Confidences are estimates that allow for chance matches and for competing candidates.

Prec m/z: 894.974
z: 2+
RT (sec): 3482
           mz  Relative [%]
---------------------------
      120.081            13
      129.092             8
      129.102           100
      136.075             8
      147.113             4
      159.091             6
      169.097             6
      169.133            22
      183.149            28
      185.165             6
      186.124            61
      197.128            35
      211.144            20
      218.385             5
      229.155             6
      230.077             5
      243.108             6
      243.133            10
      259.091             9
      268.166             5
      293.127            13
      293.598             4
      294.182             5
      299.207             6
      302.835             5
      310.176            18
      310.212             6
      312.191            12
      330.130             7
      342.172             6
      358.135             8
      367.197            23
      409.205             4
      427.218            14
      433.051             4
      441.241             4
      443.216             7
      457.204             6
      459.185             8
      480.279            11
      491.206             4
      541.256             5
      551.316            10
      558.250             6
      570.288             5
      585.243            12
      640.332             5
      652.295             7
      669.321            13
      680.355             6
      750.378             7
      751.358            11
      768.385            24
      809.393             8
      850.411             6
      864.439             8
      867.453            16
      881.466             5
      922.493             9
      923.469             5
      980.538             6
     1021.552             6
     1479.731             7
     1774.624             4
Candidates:
* VPLTDNQVIEEALGKY (99%)
Modifications: none
Monoisotopic mass: 1787.9305 Da
Explained intensity: 44%
Cleavages seen: 11 of 15
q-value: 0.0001
Measured neutral mass: 1787.933 Da
Cleavage: one end was not made by the enzyme
Fragment annotation: 310.176 (y2+ +KY), 367.197 (y3+ +G), 480.279 (y4+ +L), 551.316 (y5+ +A), 680.355 (y6+ +E), 809.393 (y7+ +E), 922.493 (y8+ +I), 1021.552 (y9+ +V), 1479.731 (y13+), 197.128 (b2+ +VP), 310.212 (b3+ +L), 640.332 (b6+ +TDN), 768.385 (b7+ +Q), 867.453 (b8+ +V), 980.538 (b9+ +I), 750.378 (b7-H2O+), 751.358 (b7-NH3+), 169.133 (a2+), 294.182 (int(PLT-H2O)), 299.207 (int(LGK)), 312.191 (int(PLT)), 330.130 (int(EEA)), 358.135 (int(DNQ)), 427.218 (int(PLTD)), 443.216 (int(IEEA)), 457.204 (int(DNQV)), 459.185 (int(TDNQ)), 669.321 (int(PLTDNQ)), 136.075 (Y immonium)

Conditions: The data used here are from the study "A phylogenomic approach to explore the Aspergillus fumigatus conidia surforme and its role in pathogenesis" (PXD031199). Experimental condition: material: conidial surface peptides (trypsin shaving); medium: potato dextrose agar. Enzymatic digestion was performed using trypsin. The mass spectrometer used for acquisition was Q Exactive HF.